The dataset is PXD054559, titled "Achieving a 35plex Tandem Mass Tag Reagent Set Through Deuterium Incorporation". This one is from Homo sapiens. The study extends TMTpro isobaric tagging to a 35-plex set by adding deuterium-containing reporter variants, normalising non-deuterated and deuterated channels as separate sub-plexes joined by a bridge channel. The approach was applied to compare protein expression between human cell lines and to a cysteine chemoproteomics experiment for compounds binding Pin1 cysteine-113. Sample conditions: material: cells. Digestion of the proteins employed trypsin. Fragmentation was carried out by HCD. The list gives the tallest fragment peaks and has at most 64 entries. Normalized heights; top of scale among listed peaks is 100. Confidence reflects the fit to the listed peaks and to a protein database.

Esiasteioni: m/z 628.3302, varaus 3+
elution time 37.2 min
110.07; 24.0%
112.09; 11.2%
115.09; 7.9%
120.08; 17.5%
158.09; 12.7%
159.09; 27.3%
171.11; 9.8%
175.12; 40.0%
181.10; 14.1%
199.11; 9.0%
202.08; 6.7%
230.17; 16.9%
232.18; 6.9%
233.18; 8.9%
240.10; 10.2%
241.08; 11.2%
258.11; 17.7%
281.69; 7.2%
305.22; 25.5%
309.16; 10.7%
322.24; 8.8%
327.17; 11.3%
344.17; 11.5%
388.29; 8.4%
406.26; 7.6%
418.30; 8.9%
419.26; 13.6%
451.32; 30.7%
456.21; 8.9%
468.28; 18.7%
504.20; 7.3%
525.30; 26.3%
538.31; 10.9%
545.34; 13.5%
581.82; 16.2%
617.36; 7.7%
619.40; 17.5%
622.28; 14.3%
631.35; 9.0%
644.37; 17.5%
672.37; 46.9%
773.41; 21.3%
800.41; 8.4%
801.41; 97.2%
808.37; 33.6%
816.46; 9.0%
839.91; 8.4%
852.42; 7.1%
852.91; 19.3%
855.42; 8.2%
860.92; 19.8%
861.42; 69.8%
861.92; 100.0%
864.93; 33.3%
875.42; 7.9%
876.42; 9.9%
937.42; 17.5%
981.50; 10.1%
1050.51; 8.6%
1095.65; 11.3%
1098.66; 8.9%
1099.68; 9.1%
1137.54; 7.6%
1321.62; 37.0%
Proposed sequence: [TMTpro]-TRPSSLESVTC[Carbamidomethyl]WR, confident
Mods: a TMTpro tag on the N-terminus and carbamidomethylation on C11 | Calculated mass: 1881.9692 Da | Share of listed intensity explained: 28% | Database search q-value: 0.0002 | From protein: Leucine-rich repeat-containing protein 41 (LRRC41, Q15345) | Protein's organism: Homo sapiens | Order not shown by the fragments: P3-S4, T10-W12
Fragment ions:
110.07; 24.0% (?)
112.09; 11.2% (Imm-R-NH3)
115.09; 7.9% (?)
120.08; 17.5% (?)
158.09; 12.7% (y1-NH3+)
159.09; 27.3% (Imm-W)
171.11; 9.8% (?)
175.12; 40.0% (y1+)
181.10; 14.1% (?)
199.11; 9.0% (?)
202.08; 6.7% (?)
230.17; 16.9% (?)
232.18; 6.9% (?)
233.18; 8.9% (?)
240.10; 10.2% (?)
241.08; 11.2% (?)
258.11; 17.7% (?)
281.69; 7.2% (b2++)
305.22; 25.5% (cleaved tag)
309.16; 10.7% (?)
322.24; 8.8% (?)
327.17; 11.3% (?)
344.17; 11.5% (y2-NH3+)
388.29; 8.4% (?)
406.26; 7.6% (b1+)
418.30; 8.9% (?)
419.26; 13.6% (?)
451.32; 30.7% (?)
456.21; 8.9% (?)
468.28; 18.7% (?)
504.20; 7.3% (y3-NH3+)
525.30; 26.3% (?)
538.31; 10.9% (b7++)
545.34; 13.5% (b2-NH3+)
581.82; 16.2% (b8++)
617.36; 7.7% (?)
619.40; 17.5% (?)
622.28; 14.3% (y4+)
631.35; 9.0% (b9++)
644.37; 17.5% (?)
672.37; 46.9% (?)
773.41; 21.3% (?)
800.41; 8.4% (?)
801.41; 97.2% (?)
808.37; 33.6% (y6+)
816.46; 9.0% (b5-NH3+)
839.91; 8.4% (?)
852.42; 7.1% (?)
852.91; 19.3% (?)
855.42; 8.2% (?)
860.92; 19.8% (?)
861.42; 69.8% (?)
861.92; 100.0% (?)
864.93; 33.3% (?)
875.42; 7.9% (?)
876.42; 9.9% (?)
937.42; 17.5% (y7+)
981.50; 10.1% (?)
1050.51; 8.6% (y8+)
1095.65; 11.3% (?)
1098.66; 8.9% (?)
1099.68; 9.1% (?)
1137.54; 7.6% (y9+)
1321.62; 37.0% (y11+)